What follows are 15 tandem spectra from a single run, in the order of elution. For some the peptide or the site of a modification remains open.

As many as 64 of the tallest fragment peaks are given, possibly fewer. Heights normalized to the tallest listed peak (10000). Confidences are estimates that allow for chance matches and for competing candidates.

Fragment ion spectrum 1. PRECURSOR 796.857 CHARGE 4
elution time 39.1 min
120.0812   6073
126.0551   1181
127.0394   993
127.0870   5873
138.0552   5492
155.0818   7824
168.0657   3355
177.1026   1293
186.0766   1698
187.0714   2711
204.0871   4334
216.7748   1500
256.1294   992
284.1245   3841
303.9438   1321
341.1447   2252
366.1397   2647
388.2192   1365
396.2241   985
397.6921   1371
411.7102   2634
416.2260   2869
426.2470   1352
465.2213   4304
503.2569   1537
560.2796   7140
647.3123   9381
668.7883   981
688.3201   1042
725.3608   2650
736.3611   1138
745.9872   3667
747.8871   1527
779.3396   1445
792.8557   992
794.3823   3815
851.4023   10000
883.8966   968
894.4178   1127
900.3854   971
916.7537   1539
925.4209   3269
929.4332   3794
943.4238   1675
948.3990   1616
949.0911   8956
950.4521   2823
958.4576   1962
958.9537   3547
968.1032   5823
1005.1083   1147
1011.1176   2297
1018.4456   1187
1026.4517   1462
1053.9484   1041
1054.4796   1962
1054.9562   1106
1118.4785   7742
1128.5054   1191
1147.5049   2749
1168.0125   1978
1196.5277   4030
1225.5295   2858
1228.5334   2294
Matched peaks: immonium F at 120.0812; a2 at 127.0870; b2 at 155.0818; a3 at 256.1294; b3 at 284.1245; b4 at 341.1447; int PP(+15.99)GK at 396.2241; y8^2 at 397.6921; y4 at 416.2260; y5 at 503.2569; y6 at 560.2796; y7 at 647.3123; b14^2 at 668.7883; b8 at 736.3611; y24^3 at 779.3396; y8 at 794.3823; y9 at 851.4023; b11-NH3 at 1018.4456
What it could be:
- GPEGPP(+15.99)GKP(+15.99)GEDGEP(+15.99)GRNGNTGEVGFSGSP(+15.99)GAR (35%)

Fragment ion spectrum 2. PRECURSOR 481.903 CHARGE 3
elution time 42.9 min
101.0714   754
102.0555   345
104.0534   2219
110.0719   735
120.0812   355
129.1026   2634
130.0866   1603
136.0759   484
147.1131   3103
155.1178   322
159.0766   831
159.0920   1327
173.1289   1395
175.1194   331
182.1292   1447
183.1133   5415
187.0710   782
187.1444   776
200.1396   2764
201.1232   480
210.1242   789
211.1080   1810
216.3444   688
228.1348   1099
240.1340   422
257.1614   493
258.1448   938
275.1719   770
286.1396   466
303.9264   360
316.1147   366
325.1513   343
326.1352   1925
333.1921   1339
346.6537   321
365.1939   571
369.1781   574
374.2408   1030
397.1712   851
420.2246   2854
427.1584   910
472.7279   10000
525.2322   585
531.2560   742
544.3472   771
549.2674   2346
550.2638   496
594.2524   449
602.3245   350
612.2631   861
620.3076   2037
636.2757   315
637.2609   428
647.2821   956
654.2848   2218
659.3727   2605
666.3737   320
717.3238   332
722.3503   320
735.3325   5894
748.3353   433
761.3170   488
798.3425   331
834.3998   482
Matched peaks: immonium Q at 101.0714; immonium M at 104.0534; immonium H at 110.0719; y1-H2O at 129.1026; y1-NH3 at 130.0866; y1 at 147.1131; a2 at 200.1396; b2-H2O at 210.1242; b2-NH3 at 211.1080; b2 at 228.1348; y2-H2O at 257.1614; y2-NH3 at 258.1448; y2 at 275.1719; int N(+0.98)GL at 286.1396; b3 at 365.1939; y3 at 374.2408; int HSSD at 427.1584; y10-H2O^2 at 531.2560; y5 at 544.3472; b6-H2O at 636.2757; b6-NH3 at 637.2609; b6 at 654.2848; y6 at 659.3727; precursor^2 at 722.3503
What it could be:
- NLHSSDMN(+0.98)GLVQK (99%)

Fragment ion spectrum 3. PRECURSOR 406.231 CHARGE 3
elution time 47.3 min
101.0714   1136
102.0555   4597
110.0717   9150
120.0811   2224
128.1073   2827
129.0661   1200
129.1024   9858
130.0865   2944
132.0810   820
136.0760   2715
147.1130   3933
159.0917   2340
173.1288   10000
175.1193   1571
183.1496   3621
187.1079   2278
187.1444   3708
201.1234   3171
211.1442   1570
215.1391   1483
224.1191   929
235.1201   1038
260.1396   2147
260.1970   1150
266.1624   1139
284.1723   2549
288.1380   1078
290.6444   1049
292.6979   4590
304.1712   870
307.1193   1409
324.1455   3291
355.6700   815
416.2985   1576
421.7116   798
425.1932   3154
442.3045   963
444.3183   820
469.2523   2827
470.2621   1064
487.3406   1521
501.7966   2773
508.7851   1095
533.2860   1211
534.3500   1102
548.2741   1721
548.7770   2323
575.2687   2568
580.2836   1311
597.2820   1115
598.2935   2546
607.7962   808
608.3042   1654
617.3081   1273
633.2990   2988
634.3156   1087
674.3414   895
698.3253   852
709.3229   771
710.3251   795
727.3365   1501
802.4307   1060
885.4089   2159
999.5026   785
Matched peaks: immonium E at 102.0555; a2 at 173.1288; b2 at 201.1234; y5^2 at 288.1380; y9^2 at 508.7851; y5 at 575.2687; y6 at 674.3414; y7 at 802.4307
What it could be:
- TVTIKVPEKN(+0.98)S (55%)
- DVFRDPALKR (15%)

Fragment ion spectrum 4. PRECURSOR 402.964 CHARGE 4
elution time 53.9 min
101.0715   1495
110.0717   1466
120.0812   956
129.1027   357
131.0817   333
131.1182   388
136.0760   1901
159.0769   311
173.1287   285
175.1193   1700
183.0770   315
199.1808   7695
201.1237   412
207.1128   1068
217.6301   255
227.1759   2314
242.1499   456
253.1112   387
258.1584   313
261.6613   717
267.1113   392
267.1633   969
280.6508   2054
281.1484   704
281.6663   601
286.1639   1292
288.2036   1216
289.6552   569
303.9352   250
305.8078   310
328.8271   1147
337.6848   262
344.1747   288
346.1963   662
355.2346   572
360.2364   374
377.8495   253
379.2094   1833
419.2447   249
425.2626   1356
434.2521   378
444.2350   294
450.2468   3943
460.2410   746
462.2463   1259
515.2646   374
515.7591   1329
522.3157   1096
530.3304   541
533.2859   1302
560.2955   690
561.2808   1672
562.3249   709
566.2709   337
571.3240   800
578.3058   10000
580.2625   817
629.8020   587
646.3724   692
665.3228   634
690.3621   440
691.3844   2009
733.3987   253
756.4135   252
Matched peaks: immonium H at 110.0717; immonium F at 120.0812; y1 at 175.1193; y4^2 at 281.6663; b2-H2O at 286.1639; y2 at 288.2036; b3-NH3 at 344.1747; y3 at 425.2626; a4 at 434.2521; b4-H2O at 444.2350; y7^2 at 460.2410; b4 at 462.2463; y8-H2O^2 at 515.7591; y4 at 562.3249; b6 at 690.3621
What it could be:
- FRGTVQ(+0.98)DLEHHLR (65%)
- FRGTVQDLEHHLR as its M+1 isotope (25%)

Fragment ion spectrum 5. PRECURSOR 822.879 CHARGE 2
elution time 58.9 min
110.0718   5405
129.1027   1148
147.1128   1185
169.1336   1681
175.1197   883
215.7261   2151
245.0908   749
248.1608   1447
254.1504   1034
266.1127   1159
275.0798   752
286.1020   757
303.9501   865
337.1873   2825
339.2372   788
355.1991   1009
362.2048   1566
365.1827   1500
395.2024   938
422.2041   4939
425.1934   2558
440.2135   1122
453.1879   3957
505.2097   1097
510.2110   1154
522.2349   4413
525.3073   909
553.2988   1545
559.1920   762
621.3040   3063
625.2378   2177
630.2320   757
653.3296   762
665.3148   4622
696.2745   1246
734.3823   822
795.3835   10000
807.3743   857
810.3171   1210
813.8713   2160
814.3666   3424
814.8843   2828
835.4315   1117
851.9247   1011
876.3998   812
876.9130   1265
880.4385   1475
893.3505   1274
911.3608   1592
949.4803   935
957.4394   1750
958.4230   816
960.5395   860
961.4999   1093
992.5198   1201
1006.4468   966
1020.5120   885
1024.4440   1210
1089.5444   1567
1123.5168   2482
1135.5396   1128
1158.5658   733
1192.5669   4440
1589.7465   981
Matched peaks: immonium H at 110.0718; y1-H2O at 129.1027; y1 at 147.1128; b2 at 245.0908; y2 at 248.1608; int C(+57.02)N at 275.0798; y3 at 362.2048; a4 at 425.1934; b4 at 453.1879; y4-NH3 at 505.2097; b5 at 510.2110; y4 at 522.2349; y5 at 621.3040; b6 at 625.2378; y12^2 at 665.3148; b7 at 696.2745; y6 at 734.3823; b8 at 810.3171; precursor-H2O^2 at 813.8713; precursor-NH3^2 at 814.3666; y7 at 835.4315; b9-H2O at 893.3505; b9 at 911.3608; y8 at 949.4803; b10-H2O at 1006.4468; y9 at 1020.5120; b10 at 1024.4440; b11 at 1123.5168; y10 at 1135.5396; y11 at 1192.5669
What it could be:
- FN(-17.03)AHGDANTIVC(+57.02)NTK (75%)

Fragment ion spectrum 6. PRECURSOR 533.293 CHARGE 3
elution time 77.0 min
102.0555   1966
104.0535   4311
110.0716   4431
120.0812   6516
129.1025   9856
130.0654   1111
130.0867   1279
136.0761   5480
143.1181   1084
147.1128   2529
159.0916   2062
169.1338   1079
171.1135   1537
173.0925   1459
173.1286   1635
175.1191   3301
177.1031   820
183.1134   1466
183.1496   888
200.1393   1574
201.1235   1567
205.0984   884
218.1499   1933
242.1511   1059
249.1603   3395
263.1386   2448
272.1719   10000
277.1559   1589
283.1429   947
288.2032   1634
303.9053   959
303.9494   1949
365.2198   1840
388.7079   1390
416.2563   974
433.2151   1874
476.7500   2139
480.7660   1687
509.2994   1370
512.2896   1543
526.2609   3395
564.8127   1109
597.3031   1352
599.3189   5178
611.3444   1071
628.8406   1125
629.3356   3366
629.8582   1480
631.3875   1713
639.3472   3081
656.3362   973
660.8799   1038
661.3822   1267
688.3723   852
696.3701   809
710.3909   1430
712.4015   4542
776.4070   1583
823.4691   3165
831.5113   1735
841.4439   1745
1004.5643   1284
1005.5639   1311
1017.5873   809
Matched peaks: a1 at 102.0555; immonium W at 159.0916; y1 at 175.1191; y3-NH3^2 at 200.1393; a2 at 201.1235; y7^2 at 416.2563; y8^2 at 509.2994; y9^2 at 564.8127; y10^2 at 628.8406; y5 at 631.3875; y7 at 831.5113; y8 at 1017.5873
What it could be:
- EVIQE(-18.01)WSLTNIKR (40%)
- FERVLMRVGYQAK as its M+1 isotope (5%)

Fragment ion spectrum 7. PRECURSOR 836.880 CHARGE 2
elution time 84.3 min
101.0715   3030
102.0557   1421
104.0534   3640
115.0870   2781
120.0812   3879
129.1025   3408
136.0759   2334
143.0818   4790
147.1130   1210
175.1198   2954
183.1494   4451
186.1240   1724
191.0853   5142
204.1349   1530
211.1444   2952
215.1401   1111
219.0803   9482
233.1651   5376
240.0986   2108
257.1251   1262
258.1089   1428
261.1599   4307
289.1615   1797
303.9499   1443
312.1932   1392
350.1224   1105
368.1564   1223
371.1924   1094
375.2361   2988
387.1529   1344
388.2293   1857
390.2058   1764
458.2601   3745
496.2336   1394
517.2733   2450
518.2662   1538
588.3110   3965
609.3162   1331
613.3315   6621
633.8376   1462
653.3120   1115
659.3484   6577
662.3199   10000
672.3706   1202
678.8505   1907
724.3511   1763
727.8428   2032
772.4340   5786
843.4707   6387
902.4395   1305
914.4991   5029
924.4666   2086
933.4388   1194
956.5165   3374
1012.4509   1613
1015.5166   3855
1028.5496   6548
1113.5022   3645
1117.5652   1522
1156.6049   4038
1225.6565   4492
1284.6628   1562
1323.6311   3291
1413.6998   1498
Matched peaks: immonium Q at 101.0715; immonium M at 104.0534; y1 at 175.1198; a2 at 191.0853; b2 at 219.0803; int PIT at 312.1932; b3 at 350.1224; y3 at 375.2361; y11-H3PO4^2 at 613.3315; y11-H2O^2 at 653.3120; y11^2 at 662.3199; y6-H3PO4 at 672.3706; y12-H3PO4^2 at 678.8505; y12^2 at 727.8428; y8 at 1012.4509; y9-H3PO4 at 1015.5166; y9 at 1113.5022; y11-H3PO4 at 1225.6565; y11 at 1323.6311
What it could be:
- SMMPITNQDS(+79.97)ISLR (90%)

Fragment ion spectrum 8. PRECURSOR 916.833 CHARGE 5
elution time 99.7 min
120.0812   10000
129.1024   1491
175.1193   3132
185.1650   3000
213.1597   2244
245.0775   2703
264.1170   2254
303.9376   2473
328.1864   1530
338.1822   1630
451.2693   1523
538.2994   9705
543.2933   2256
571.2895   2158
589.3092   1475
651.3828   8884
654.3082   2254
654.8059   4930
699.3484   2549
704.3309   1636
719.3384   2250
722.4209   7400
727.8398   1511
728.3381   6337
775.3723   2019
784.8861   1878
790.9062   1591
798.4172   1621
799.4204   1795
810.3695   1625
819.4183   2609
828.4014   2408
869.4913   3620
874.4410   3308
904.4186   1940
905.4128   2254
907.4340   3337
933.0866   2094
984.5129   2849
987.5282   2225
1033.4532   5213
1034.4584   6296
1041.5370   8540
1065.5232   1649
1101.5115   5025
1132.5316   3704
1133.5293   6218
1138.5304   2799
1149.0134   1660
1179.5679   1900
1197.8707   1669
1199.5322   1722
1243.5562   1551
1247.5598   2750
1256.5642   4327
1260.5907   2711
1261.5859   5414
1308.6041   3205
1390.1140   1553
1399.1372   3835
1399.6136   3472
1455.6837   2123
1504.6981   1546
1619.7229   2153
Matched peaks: immonium F at 120.0812; y1 at 175.1193; b6^2 at 338.1822; b5-H2O at 543.2933; y14^2 at 790.9062; b8 at 874.4410; b9 at 987.5282; y28^3 at 1101.5115
What it could be:
- KFVEGNAQLC(+57.02)QPEYIHIC(+57.02)DGSEEEYGQLLAHMQEEGVIR as its M+3 isotope (30%)

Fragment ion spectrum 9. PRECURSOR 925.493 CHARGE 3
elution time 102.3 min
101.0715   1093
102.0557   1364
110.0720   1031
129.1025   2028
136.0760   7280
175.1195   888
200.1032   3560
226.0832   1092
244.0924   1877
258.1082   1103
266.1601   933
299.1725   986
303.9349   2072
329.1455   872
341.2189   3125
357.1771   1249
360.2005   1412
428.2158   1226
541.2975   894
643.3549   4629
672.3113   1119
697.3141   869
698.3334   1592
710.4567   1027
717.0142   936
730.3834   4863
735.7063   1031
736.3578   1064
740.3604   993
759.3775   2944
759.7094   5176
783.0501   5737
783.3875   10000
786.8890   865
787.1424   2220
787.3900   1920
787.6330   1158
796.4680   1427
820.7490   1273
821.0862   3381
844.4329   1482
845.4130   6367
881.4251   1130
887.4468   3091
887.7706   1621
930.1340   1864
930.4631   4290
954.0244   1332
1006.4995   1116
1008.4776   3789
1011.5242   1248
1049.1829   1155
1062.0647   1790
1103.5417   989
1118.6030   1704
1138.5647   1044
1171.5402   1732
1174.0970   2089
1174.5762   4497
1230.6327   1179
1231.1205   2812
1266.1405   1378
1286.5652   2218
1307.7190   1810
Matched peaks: none made
What it could be: unidentified

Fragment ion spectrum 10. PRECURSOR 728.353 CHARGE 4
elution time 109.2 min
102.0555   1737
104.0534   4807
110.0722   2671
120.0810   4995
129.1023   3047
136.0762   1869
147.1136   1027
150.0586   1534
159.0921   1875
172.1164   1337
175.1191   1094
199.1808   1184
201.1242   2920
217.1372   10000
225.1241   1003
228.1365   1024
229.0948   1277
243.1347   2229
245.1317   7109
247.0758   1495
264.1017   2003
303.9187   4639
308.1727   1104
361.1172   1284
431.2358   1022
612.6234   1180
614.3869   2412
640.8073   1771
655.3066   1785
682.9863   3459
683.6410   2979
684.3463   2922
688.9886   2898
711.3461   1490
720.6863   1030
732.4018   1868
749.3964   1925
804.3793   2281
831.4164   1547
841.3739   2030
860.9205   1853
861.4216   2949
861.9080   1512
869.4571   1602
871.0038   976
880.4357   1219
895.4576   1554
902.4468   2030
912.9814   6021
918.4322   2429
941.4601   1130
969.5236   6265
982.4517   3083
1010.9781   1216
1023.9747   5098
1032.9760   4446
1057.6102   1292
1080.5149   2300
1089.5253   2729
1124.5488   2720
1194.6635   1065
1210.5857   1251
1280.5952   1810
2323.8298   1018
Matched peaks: immonium E at 102.0555; immonium M at 104.0534; immonium H at 110.0722; y1 at 150.0586; y2-NH3 at 247.0758; y2 at 264.1017; b3 at 308.1727; y3-NH3 at 361.1172; b16^3 at 612.6234; b17^3 at 655.3066; b18^3 at 688.9886; b14^2 at 804.3793; b15^2 at 860.9205; b15^2 iso1 at 861.4216; b16^2 at 918.4322; b17^2 at 982.4517; b18-H2O^2 at 1023.9747; b18^2 at 1032.9760; b10 at 1080.5149; b19^2 at 1089.5253; b21^2 at 1210.5857
What it could be:
- VAHAKEEN(+0.98)LSMHQMLDQTLLELNNM (70%)
- VAHAKEENLSMHQ(+0.98)MLDQTLLELNNM (5%)

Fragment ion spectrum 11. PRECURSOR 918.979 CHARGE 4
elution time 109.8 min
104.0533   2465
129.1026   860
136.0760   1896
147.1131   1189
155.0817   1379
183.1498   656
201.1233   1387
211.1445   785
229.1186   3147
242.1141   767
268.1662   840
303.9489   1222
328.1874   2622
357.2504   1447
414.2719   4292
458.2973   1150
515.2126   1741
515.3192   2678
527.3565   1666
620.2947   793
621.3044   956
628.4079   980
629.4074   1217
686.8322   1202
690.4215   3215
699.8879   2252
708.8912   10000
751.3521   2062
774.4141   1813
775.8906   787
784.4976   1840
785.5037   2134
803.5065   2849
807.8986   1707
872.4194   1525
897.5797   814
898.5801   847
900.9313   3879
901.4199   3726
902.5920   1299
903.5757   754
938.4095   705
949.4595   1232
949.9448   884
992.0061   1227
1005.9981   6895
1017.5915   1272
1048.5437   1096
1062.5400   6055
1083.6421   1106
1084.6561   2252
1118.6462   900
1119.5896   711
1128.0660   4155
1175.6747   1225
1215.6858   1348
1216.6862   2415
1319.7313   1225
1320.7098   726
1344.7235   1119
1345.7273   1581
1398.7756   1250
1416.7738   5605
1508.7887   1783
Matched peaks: immonium M at 104.0533; b2^2 at 129.1026; immonium Y at 136.0760; y1 at 147.1131; int GP at 155.0817; int PL-CO at 183.1498; int LD-CO at 201.1233; int PL at 211.1445; int LD at 229.1186; int PGS at 242.1141; int GPL at 268.1662; int DVL at 328.1874; y3 at 357.2504; y4 at 414.2719; int PGSGTD at 515.2126; y5 at 527.3565; b12^2 at 686.8322; y6 at 690.4215; y14-H2O^2 at 699.8879; y14^2 at 708.8912; b13^2 at 751.3521; y15^2 at 774.4141; y7 at 803.5065; b14^2 at 807.8986; b15^2 at 872.4194; b16^2 at 900.9313; b17^2 at 949.4595; b18^2 at 1005.9981; y9 at 1017.5915; b19^2 at 1062.5400; y10 at 1118.6462; b20^2 at 1128.0660; y11 at 1175.6747; y13 at 1319.7313; y14-H2O at 1398.7756; y14 at 1416.7738
What it could be:
- KKLDDQSEDEALELEGPLIMPGSGTDVLYIGPLK as its M+2 isotope (99%)

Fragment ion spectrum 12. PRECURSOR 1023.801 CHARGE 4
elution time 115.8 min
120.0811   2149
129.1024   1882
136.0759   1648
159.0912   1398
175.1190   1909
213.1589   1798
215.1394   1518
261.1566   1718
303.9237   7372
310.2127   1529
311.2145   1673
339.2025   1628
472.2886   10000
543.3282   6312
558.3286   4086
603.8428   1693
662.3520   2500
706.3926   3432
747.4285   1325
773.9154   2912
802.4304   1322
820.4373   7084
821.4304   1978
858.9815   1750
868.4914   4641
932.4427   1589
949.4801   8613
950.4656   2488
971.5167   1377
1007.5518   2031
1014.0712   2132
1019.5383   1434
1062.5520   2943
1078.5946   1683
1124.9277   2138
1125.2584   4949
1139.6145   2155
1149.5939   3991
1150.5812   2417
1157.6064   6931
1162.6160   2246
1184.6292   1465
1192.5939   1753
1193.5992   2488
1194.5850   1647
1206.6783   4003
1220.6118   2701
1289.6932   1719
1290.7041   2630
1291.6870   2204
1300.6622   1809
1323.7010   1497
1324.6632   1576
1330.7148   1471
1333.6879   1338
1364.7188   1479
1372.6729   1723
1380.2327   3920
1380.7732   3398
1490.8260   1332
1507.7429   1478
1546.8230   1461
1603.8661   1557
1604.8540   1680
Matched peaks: immonium F at 120.0811; immonium Y at 136.0759; y1 at 175.1190; int LV at 213.1589; int VPL at 310.2127; int PLQ at 339.2025; y4 at 472.2886; y5 at 543.3282; b6 at 558.3286; b13^2 at 603.8428; y6 at 706.3926; b16^2 at 773.9154; y7-H2O at 802.4304; y7 at 820.4373; b10 at 868.4914; y8-NH3 at 932.4427; y8 at 949.4801; precursor-NH3^4 at 1019.5383; y9 at 1062.5520; b22^2 at 1139.6145; y10 at 1149.5939; b13 at 1206.6783; y11 at 1220.6118; b26^2 at 1330.7148; y12 at 1333.6879; b27^2 at 1380.2327; b16 at 1546.8230; y29-H2O^2 at 1603.8661
What it could be:
- VKTSAAPGGVPLQPQDLEFTKLPN(+0.98)GLVIASLENYAPLSR (80%)
- VKTSAAPGGVPLQPQDLEFTKLPNGLVIASLENYAPLSR as its M+1 isotope (10%)

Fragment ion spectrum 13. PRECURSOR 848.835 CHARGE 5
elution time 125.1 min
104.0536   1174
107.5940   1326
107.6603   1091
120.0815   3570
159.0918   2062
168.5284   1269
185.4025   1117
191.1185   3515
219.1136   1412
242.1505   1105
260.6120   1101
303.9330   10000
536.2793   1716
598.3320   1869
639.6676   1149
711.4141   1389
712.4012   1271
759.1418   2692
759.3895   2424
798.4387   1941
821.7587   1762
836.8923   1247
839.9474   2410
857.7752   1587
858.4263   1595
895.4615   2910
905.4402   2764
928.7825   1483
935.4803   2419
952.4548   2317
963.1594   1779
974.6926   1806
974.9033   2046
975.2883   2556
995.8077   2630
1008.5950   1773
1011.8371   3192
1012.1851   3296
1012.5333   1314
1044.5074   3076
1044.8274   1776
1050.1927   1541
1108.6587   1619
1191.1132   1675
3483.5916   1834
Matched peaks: immonium M at 104.0536; immonium F at 120.0815; b5 at 598.3320; b6 at 711.4141; y12^2 at 712.4012; b7 at 798.4387; y21^3 at 821.7587; y24^3 at 928.7825; y16^2 at 935.4803; y25^3 at 952.4548; b9 at 1008.5950; y27^3 at 1044.5074
What it could be:
- RVQDVISPIVFEAAYSLDEHVMGEEDRELPDLTPVLR as its M+2 isotope (90%)

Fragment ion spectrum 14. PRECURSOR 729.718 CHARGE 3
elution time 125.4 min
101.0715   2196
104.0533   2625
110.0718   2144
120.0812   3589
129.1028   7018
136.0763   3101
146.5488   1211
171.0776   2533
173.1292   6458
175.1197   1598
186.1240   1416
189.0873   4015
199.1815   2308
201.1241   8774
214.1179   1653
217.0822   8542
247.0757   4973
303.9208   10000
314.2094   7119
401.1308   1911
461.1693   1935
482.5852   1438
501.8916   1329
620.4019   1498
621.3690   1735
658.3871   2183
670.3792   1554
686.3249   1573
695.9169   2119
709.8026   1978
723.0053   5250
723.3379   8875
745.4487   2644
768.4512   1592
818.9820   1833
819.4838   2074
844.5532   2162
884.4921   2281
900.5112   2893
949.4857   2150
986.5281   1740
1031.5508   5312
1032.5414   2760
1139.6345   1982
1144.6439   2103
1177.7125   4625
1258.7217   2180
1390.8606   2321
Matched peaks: immonium M at 104.0533; immonium F at 120.0812; y1-H2O at 129.1028; immonium Y at 136.0763; a2 at 189.0873; b2 at 217.0822; b4-H2O at 401.1308; y12^2 at 695.9169; y13^2 at 745.4487; y14^2 at 818.9820; y14^2 iso1 at 819.4838; y7 at 844.5532; y15^2 at 884.4921; y10 at 1177.7125
What it could be:
- TDSDMFVNVGYLTELLLKK as its M+1 isotope (90%)

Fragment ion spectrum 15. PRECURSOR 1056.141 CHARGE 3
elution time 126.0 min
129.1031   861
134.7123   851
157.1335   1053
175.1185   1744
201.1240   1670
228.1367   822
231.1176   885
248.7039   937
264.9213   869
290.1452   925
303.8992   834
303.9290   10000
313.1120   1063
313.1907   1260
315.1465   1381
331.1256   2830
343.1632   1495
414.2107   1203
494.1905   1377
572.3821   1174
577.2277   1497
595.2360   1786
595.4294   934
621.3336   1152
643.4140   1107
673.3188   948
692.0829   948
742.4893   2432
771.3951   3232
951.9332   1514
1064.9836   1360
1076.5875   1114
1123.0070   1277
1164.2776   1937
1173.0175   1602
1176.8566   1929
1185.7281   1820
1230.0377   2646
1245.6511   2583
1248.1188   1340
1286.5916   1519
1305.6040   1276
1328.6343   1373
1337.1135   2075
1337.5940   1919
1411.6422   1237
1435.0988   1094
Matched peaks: y1 at 175.1185; y2 at 290.1452; b3-H2O at 313.1120; b3 at 331.1256; b4 at 494.1905; b5-H2O at 577.2277; b5 at 595.2360; y5 at 621.3336; y17^2 at 1064.9836; y19^2 at 1173.0175; y20^2 at 1230.0377; y21^2 at 1286.5916; y22^2 at 1337.1135; y11 at 1411.6422
What it could be:
- DTNYTLNTDSLDW(+31.99)ALYDHLM(+15.99)DFLADR (35%)

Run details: Sample source (organism): Mus musculus. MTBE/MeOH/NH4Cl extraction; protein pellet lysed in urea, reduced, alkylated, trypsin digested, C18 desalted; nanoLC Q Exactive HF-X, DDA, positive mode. Sample conditions: genotype: wild type; health: healthy. Digested with trypsin. Spectra from Q Exactive HF-X, fragmentation method HCD.